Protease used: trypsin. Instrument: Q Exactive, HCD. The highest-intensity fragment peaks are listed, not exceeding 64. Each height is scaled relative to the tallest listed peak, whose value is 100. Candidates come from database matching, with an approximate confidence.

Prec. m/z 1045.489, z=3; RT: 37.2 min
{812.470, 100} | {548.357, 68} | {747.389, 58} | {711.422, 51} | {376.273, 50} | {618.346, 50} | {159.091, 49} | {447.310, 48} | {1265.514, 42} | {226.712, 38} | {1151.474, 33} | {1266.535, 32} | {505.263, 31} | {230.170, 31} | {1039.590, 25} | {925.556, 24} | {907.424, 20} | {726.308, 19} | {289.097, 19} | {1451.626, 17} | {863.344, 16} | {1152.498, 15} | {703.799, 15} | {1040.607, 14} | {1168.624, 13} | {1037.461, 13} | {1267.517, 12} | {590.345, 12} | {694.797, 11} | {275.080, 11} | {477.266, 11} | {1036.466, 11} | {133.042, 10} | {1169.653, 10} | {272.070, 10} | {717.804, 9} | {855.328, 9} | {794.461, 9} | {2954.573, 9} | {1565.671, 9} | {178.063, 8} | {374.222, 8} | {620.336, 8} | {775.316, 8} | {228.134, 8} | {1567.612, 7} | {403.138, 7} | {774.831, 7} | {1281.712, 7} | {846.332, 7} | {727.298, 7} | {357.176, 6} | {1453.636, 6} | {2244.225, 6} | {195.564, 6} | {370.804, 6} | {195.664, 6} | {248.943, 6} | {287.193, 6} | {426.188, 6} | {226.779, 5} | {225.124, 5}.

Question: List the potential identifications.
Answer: [+229.1629]-GSMIEC[+57.0215]EDNWNC[+57.0215]QLENITYTAK[+229.1629]
Probability correct: 0.99

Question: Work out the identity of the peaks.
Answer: 133.042 (imm(C(cam))), 159.091 (imm(W)), 228.134 (int NI), 230.170 (tag ion), 275.080 (int NC[+57.0215]), 287.193 (b1), 289.097 (int C[+57.0215]Q), 357.176 (int LEN), 374.222 (b2), 376.273 (y1), 403.138 (int NC[+57.0215]Q), 447.310 (y2), 477.266 (a3), 505.263 (b3), 548.357 (y3), 590.345 (a4), 618.346 (b4), 711.422 (y4), 747.389 (b5), 794.461 (y5-H2O), 812.470 (y5), 907.424 (b6), 925.556 (y6), 1036.466 (b7), 1037.461 (b7 isotope), 1039.590 (y7), 1040.607 (y7 isotope), 1151.474 (b8), 1168.624 (y8), 1265.514 (b9), 1266.535 (b9 isotope), 1281.712 (y9), 1451.626 (b10), 1565.671 (b11)

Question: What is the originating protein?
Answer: Small nuclear ribonucleoprotein SmD3a (SMD3A, Q9S7E6), residues 32 to 53 (not unique: other genes encoding it, 1).

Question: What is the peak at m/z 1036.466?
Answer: The signal at m/z 1036.466 is annotated b7: the first 7 residues (GSMIECE), charge 1+.

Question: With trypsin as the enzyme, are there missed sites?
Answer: None were missed.

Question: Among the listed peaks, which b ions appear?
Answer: b1, b2, b3, b4, b5, b6, b7, b8, b9, b10 and b11.